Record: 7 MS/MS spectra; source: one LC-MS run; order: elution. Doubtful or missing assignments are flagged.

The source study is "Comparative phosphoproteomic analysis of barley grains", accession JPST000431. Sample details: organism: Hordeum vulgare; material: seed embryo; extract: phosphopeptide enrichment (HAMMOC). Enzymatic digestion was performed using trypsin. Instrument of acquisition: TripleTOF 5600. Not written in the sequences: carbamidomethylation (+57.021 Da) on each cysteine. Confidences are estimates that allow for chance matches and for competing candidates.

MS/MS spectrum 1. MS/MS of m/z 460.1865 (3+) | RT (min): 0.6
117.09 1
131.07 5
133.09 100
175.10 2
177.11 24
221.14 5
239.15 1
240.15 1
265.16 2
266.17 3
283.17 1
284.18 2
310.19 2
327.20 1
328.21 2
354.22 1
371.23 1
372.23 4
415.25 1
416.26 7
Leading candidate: (-17.03)-QKLMSLS(+79.97)EGS(+79.97)R
Confidence in the match: 20%
Alternative assignments: (-17.03)-QKLMS(+79.97)LSEGS(+79.97)R 15%; (-17.03)-QKLMS(+79.97)LS(+79.97)EGSR 15%
Labelled peaks for the leading candidate: 177.11 = b3++

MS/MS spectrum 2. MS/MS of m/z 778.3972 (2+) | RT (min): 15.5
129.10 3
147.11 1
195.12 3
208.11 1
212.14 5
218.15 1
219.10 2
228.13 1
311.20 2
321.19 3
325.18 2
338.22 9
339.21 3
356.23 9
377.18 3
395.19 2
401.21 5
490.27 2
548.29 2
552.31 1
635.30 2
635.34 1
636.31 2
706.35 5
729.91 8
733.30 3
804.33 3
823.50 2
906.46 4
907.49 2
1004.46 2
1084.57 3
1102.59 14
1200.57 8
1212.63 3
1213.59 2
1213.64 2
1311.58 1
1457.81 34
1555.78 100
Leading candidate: KVQPVSLASFNS(+79.97)AK
Confidence in the match: 95%
Alternative assignments: KVQPVSLAS(+79.97)FNSAK 5%
Modifications: phosphorylation on S12 | Calculated mass: 1554.7807 Da | Order taken from the database: K1-Q3, P4-V5, S6-L7, S9-S12
Labelled peaks for the leading candidate: 1555.78 = p | 1102.59 = y11-H3PO4 | 338.22 = b3-H2O | 356.23 = b3 | 1200.57 = y11 | 706.35 = y7-H3PO4 | 401.21 = y4-H3PO4 | 906.46 = y9-H3PO4 | 129.10 = y1-H2O | 733.30 = y6 | 804.33 = y7 | 1004.46 = y9 | 548.29 = y5-H3PO4 | 823.50 = b8 | 1311.58 = y12-NH3 | 147.11 = y1 | 218.15 = y2

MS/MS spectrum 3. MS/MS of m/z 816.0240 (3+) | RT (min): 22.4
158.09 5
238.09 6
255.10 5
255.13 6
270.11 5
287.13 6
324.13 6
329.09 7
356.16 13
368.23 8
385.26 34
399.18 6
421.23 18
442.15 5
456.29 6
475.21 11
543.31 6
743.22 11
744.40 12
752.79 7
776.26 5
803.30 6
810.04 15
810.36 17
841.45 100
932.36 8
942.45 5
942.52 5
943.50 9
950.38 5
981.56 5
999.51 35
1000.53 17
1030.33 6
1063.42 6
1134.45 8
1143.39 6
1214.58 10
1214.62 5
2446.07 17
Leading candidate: NAS(+79.97)TSSDMSSLASQGTPSNSAPLR
Confidence in the match: 35%
Alternative assignments: NASTS(+79.97)SDMSSLASQGTPSNSAPLR 20%; NAST(+79.97)SSDMSSLASQGTPSNSAPLR 15%; NASTSS(+79.97)DMSSLASQGTPSNSAPLR 15%
Labelled peaks for the leading candidate: 841.45 = y8 | 999.51 = y10 | 385.26 = y3 | 421.23 = y8++ | 810.36 = p-NH3+++ | 744.40 = y7 | 743.22 = b7 | 368.23 = y3-NH3 | 1030.33 = b10-H2O | 1143.39 = b11-H2O | 543.31 = y5 | 1063.42 = b11-H3PO4 | 287.13 = int(ASQ) | 456.29 = y4 | 1214.62 = y12 | 942.52 = y9 | 158.09 = a2

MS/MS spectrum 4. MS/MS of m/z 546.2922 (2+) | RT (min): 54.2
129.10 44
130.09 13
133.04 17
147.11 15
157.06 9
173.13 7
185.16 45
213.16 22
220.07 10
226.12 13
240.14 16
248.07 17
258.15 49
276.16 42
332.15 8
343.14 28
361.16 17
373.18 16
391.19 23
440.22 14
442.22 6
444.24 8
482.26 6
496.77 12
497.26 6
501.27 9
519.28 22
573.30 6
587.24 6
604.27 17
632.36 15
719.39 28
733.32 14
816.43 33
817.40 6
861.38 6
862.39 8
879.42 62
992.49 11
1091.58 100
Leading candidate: VLCSIKDEK
Confidence in the match: 99%
Modifications: only the fixed ones | Calculated mass: 1090.5692 Da | Order taken from the database: none
Labelled peaks: 1091.58 = p | 879.42 = y7 | 258.15 = y2-H2O | 185.16 = a2 | 276.16 = y2 | 816.43 = b7 | 719.39 = y6 | 391.19 = y3 | 519.28 = y4 | 213.16 = b2 | 133.04 = imm(C(cam)) | 632.36 = y5 | 147.11 = y1 | 130.09 = y1-NH3 | 992.49 = y8 | 501.27 = y4-H2O | 862.39 = y7-NH3 | 444.24 = int(SIKD) | 573.30 = b5

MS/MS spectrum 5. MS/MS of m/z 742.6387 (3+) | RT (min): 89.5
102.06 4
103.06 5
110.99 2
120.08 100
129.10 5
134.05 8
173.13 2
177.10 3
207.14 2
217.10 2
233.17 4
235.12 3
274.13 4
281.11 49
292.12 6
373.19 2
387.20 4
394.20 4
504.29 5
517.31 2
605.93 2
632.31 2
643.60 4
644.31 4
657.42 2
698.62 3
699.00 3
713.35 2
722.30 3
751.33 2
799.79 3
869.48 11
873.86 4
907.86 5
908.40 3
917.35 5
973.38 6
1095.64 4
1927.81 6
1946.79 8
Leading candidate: KEEEKEES(+79.97)EDDLGFSLFD
Confidence in the match: 40%
Alternative assignments: KEEEKEESEDDLGFS(+79.97)LFD 20%
Labelled peaks for the leading candidate: 120.08 = imm(F) | 281.11 = y2 | 134.05 = y1 | 973.38 = b16++ | 1927.81 = b16-H2O | 907.86 = b15-H2O++ | 102.06 = imm(E) | 394.20 = y3 | 722.30 = b12-H3PO4++

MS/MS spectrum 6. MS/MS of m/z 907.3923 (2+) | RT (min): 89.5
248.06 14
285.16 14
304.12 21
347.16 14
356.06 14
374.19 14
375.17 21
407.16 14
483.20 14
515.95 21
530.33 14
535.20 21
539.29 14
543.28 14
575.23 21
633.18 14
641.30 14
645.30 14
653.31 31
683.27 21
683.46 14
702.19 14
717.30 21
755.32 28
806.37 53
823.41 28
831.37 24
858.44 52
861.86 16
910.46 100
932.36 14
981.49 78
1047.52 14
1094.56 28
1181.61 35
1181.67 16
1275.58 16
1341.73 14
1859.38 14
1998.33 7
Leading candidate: SFS(+79.97)ACSLASGLNFGSTK
Confidence in the match: 45%
Alternative assignments: S(+79.97)FSACSLASGLNFGSTK 40%
Labelled peaks for the leading candidate: 910.46 = y9 | 981.49 = y10 | 1181.61 = y12 | 823.41 = y8 | 375.17 = b4-H3PO4 | 535.20 = b5-H3PO4 | 633.18 = b5 | 285.16 = int(GLN) | 702.19 = b6-H2O

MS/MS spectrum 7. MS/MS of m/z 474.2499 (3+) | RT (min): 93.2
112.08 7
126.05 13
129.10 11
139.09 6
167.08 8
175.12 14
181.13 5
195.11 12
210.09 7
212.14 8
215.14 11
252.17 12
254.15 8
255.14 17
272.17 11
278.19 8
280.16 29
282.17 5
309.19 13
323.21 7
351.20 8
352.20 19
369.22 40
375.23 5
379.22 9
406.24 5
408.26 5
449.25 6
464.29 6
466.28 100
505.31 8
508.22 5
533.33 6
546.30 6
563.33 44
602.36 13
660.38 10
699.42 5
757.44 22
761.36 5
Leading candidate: ASS(+79.97)PLKPPPPPPR
Confidence in the match: 70%
Alternative assignments: AS(+79.97)SPLKPPPPPPR 25%
Labelled peaks for the leading candidate: 466.28 = y4 | 563.33 = y5 | 369.22 = y3 | 757.44 = y7 | 352.20 = y3-NH3 | 255.14 = y2-NH3 | 175.12 = y1 | 195.11 = int(PP) | 272.17 = y2 | 660.38 = y6 | 379.22 = y7++ | 323.21 = int(KPP) | 449.25 = y4-NH3 | 546.30 = y5-NH3 | 282.17 = y5++ | 761.36 = b7